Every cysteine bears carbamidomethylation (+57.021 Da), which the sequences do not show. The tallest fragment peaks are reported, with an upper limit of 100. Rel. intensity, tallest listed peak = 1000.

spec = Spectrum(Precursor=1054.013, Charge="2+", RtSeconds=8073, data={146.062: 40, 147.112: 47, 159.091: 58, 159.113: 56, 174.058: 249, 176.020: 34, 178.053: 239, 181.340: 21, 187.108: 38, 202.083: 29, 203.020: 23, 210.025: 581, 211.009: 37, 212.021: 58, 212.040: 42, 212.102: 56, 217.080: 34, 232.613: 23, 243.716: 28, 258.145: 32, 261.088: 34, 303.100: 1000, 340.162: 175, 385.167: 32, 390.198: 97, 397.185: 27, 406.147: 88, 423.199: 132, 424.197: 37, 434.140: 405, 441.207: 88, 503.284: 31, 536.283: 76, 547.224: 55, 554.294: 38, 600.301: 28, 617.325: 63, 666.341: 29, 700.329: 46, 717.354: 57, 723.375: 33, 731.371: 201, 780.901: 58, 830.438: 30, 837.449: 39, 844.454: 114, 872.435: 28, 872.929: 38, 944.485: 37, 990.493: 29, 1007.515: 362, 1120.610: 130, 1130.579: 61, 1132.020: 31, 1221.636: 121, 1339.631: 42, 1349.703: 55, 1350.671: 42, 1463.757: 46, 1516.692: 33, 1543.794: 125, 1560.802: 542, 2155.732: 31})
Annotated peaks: 147.112 -> y1 +K; 390.198 -> y3 +NE; 503.284 -> y4 +L; 617.325 -> y5 +N; 731.371 -> y6 +N; 844.454 -> y7 +I; 1007.515 -> y8 +Y; 1120.610 -> y9 +I; 1221.636 -> y10 +T; 1349.703 -> y11 +Q; 1463.757 -> y12 +N; 1560.802 -> y13 +P; 780.901 -> y13^2; 837.449 -> y14^2 +L; 174.058 -> b1 +(ac)-M; 303.100 -> b2 +E; 434.140 -> b3 +M; 547.224 -> b4 +L; 258.145 -> y2-H2O; 600.301 -> y5-NH3; 990.493 -> y8-NH3; 666.341 -> y11-H2O^2; 723.375 -> y12-H2O^2; 1543.794 -> y13-NH3; 146.062 -> a1; 406.147 -> a3; 212.102 -> int(PN); 261.088 -> int(EM); 340.162 -> int(PNQ); 441.207 -> int(PNQT); 554.294 -> int(PNQTI); 717.354 -> int(PNQTIY)
Proposed peptide: (ac)-MEMLPNQTIYINNLNEK [very strong]
Monoisotopic mass: 2106.0126 Da
Share of listed intensity explained: 69%
Cleavages seen: 15 of 16
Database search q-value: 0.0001
Protein's organism: Drosophila melanogaster

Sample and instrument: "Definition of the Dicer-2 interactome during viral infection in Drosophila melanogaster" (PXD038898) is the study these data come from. The biological material was derived from Drosophila melanogaster. The sample was digested using trypsin. Spectrometer: Q Exactive.